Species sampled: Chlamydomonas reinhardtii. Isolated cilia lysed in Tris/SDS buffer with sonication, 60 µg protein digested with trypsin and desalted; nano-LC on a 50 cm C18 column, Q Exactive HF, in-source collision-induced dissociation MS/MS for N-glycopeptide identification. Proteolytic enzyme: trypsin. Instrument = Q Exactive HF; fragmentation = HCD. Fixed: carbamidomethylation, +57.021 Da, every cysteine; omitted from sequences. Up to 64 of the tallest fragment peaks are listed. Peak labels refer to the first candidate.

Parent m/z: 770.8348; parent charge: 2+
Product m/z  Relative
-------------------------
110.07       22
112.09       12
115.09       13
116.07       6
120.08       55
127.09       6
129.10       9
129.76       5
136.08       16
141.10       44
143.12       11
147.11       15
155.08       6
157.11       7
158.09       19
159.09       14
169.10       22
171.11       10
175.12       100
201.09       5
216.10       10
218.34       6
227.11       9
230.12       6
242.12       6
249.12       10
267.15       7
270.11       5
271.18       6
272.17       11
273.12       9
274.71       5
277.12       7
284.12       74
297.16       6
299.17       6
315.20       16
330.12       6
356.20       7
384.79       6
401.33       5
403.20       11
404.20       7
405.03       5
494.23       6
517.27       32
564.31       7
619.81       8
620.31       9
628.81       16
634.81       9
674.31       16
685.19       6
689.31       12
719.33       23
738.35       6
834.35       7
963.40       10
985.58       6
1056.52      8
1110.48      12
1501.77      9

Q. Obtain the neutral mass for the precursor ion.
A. From (m/z − 1.00728) × 2 we get 1539.655 Da.

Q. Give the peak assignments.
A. 175.12 [y1]; 517.27 [y4]; 719.33 [y6]; 834.35 [y7]; 963.40 [y8]; 1110.48 [y9]; 169.10 [b2]; 284.12 [b3]; 157.11 [y1-H2O]; 158.09 [y1-NH3]; 273.12 [y2-NH3]; 141.10 [a2]; 249.12 [int(FE-CO)]; 277.12 [int(FE)]; 112.09 [imm. R-NH3]; 120.08 [imm. F]

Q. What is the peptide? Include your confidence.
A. {"PADFFEDSDNLDR": 0.99}

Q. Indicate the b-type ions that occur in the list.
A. b2 and b3.

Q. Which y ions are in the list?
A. y1, y4, y6, y7, y8 and y9.

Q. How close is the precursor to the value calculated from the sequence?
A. The theoretical value, m/z 770.8312, yields a relative error of +4.7 ppm.